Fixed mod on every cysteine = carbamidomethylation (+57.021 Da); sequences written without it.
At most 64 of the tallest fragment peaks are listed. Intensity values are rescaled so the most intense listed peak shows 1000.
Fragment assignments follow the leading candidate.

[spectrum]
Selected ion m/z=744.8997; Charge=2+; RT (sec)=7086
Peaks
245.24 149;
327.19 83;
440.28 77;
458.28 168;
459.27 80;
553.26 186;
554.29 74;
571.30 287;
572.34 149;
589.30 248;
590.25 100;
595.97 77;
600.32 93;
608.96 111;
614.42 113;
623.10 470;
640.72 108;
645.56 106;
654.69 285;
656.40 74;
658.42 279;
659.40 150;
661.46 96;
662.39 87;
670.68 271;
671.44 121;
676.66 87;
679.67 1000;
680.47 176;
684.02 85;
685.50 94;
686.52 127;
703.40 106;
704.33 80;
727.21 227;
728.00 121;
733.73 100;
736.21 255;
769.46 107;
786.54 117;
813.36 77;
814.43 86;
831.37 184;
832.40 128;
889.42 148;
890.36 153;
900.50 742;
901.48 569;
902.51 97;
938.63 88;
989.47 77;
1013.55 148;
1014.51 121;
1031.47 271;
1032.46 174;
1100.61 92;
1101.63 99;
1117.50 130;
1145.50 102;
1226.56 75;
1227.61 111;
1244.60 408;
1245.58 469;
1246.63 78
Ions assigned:
| m/z | ion |
|---|---|
| 245.24 | y2 +IL |
| 458.28 | y5 +GGV |
| 658.42 | y7 +SI |
| 786.54 | y8 +Q |
| 900.50 | y9 +N |
| 1013.55 | y10 +I |
| 1100.61 | y11 +S |
| 589.30 | b6 |
| 703.40 | b7 +N |
| 831.37 | b8 +Q |
| 1031.47 | b10 +SI |
| 1145.50 | b12 +GG |
| 1244.60 | b13 +V |
| 440.28 | y5-H2O |
| 553.26 | y6-H2O |
| 769.46 | y8-NH3 |
| 813.36 | b8-H2O |
| 814.43 | b8-NH3 |
| 1226.56 | b13-H2O |
| 1227.61 | b13-NH3 |
| 890.36 | a9 |
| 1117.50 | a12 |
| 571.30 | b6-H2O or y6 |
| 554.29 | y6-H2O 13C |
| 590.25 | b6 13C |
| 659.40 | y7 13C |
| 1032.46 | b10 13C |
What it could be:
- SVDSSINQSIGGVIL, 0.99
Molecular formula: C63H109N17O24 | Matched intensity: 42% | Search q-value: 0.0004 | Protein match: Fructose-bisphosphate aldolase B (ALDOB, P05062) | Protein's organism: Homo sapiens | Neutral mass: 1487.785 Da | Order not fixed by the main ion series: S1-S4, S9-I10

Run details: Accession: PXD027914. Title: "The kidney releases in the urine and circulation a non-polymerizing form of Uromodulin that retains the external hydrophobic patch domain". Taxon: Homo sapiens. Conditions of this sample: method: Orbitrap Fusion Lumos, chymotrypsin digest, CID. The proteins had been digested by chymotrypsin. Ion dissociation was performed by CID. MS2 resolution: low (0.5 m/z tolerance).